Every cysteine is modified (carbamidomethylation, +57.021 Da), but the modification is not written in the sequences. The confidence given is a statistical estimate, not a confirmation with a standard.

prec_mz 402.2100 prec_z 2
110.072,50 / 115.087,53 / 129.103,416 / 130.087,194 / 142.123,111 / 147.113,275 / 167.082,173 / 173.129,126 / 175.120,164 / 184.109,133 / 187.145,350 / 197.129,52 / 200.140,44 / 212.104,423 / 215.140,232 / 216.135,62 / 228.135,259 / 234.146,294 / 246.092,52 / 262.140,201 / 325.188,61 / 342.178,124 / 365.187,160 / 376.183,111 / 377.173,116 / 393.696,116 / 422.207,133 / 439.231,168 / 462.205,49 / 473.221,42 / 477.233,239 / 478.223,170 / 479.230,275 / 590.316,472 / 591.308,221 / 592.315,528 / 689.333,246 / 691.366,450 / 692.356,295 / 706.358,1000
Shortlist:
1. PNLNMSK (99%)
Mods: none
Elemental formula: C33H58N10O11S
Calculated monoisotopic mass: 802.4007 Da
Precursor mass error: +5.9 ppm
Bonds covered: 6 of 6
From protein: Potassium voltage-gated channel subfamily A member 10 (KCNA10, Q16322)
Location: 253-259
Observed mass: 802.405 Da
Stretches of unproven order: none
What each peak is: [(147.113, "y1"), (234.146, "y2"), (365.187, "y3"), (479.230, "y4"), (592.315, "y5"), (706.358, "y6"), (212.104, "b2"), (325.188, "b3"), (439.231, "b4"), (129.103, "y1-H2O"), (130.087, "y1-NH3"), (216.135, "y2-H2O"), (462.205, "y4-NH3"), (689.333, "y6-NH3"), (422.207, "b4-NH3"), (184.109, "a2"), (393.696, "p-NH3²⁺"), (200.140, "NL-CO internal"), (228.135, "NL internal"), (246.092, "NM internal"), (342.178, "NLN internal"), (473.221, "NLNM internal")]

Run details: Organism of origin: Homo sapiens. Note that fragmentation was by HCD.